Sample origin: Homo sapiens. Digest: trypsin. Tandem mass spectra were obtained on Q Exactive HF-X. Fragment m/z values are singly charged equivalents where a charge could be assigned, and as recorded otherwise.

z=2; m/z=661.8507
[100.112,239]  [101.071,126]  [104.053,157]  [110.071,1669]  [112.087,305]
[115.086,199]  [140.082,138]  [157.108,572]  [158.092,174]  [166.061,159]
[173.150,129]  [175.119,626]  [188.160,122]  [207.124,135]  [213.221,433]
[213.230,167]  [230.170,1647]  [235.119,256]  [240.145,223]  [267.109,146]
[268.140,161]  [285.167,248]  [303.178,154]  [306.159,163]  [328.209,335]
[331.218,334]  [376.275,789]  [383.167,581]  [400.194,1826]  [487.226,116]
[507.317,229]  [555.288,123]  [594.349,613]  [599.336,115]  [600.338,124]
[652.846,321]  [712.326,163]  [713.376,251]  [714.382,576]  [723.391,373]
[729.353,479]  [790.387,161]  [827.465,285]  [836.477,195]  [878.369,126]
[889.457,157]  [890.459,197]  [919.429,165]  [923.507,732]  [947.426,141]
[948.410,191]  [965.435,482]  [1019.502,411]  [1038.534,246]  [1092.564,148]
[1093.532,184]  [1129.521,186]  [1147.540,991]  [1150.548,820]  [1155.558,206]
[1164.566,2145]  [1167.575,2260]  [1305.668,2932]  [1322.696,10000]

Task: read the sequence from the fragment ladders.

In neutral form, the 2+ precursor at m/z 661.8507 has a mass of 1321.687 Da.

y-ion ladder, read starting at the C-terminus, from H2O plus a proton (19.018):
y1 376.275: +357.257 = K(+229.16)
y2 507.317: +131.042 = M
y3 594.349: +87.032 = S
y4 723.391: +129.042 = E
y5 836.477: +113.086 = L/I
y6 923.507: +87.030 = S
y7 1038.534: +115.027 = D
Between the last y ion and the whole peptide (MH+): 284.16 = a gap that fits Q + R (order open)

Reading from the N-terminal end, the b series starts at a proton (1.007):
b2 285.167: +284.160 = a gap that fits Q + R (order open)
b3 400.194: +115.027 = D
b4 487.226: +87.032 = S
b6 729.353: +242.127 = a gap that fits E + L/I (order open)
b8 947.426: +218.073 = a gap that fits A + M(+15.99), or M + S (order open)
From the final b ion to the full peptide (MH+, water subtracted): 357.26 = K(+229.16)

The steps fix [284.160]DSLESMK[TMT6plex], where a mass stands for residues that they leave open. I and L are not distinguished.

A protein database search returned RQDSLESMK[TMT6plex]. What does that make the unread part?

- RQ: calculated 284.160, observed 284.160
Total: 1321.686 Da calculated, 1321.687 Da from the precursor.

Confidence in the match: almost certain, 99%
Annotation:
* 101.071 = imm. Q
* 104.053 = imm. M
* 112.087 = imm. R-NH3
* 230.170 = cleaved tag
* 268.140 = b2-NH3
* 285.167 = b2
* 376.275 = y1
* 383.167 = b3-NH3
* 400.194 = b3
* 487.226 = b4
* 507.317 = y2
* 594.349 = y3
* 652.846 = precursor-H2O²⁺
* 712.326 = b6-NH3
* 723.391 = y4
* 729.353 = b6
* 836.477 = y5
* 919.429 = a8
* 923.507 = y6
* 947.426 = b8
* 1038.534 = y7
* 1322.696 = precursor